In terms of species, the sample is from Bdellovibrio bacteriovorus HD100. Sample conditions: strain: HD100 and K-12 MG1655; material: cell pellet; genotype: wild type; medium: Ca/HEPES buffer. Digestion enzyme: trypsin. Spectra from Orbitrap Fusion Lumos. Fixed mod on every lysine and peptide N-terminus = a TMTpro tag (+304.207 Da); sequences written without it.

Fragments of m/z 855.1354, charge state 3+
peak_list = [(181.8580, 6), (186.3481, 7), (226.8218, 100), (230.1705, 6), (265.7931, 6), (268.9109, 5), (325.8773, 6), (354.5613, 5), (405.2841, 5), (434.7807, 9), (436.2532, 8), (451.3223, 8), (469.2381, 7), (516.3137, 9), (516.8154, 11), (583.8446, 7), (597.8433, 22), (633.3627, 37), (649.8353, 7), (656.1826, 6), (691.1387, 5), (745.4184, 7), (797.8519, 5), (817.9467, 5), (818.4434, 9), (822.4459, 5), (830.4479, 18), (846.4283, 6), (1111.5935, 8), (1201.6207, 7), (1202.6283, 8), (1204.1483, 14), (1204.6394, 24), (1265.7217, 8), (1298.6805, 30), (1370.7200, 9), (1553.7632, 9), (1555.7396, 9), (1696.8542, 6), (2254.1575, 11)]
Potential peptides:
  MKYYAPGTNVGGTVVGGQR, 0.90
Modified residues: only the fixed ones | Precursor mass error: -1.2 ppm | Share of listed intensity explained: 40% | Bond coverage: 8 of 18 | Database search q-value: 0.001 | Protein: Outer membrane protein beta-barrel domain-containing protein (Bd1475, Q6MMZ4) | Residues: 216-234 | Observed mass: 2562.384 Da
Peak assignments: 434.7807: b2 2+, 436.2532: b1, 469.2381: internal-PGTNV, 516.3137: b3 2+, 516.8154: b3 2+ iso1, 597.8433: b4 2+, 633.3627: b5 2+, 649.8353: y14 2+, 817.9467: b9 2+, 818.4434: b9 2+ iso1, 830.4479: y9, 1201.6207: y13, 1202.6283: y13 iso1, 1265.7217: b5, 1298.6805: y14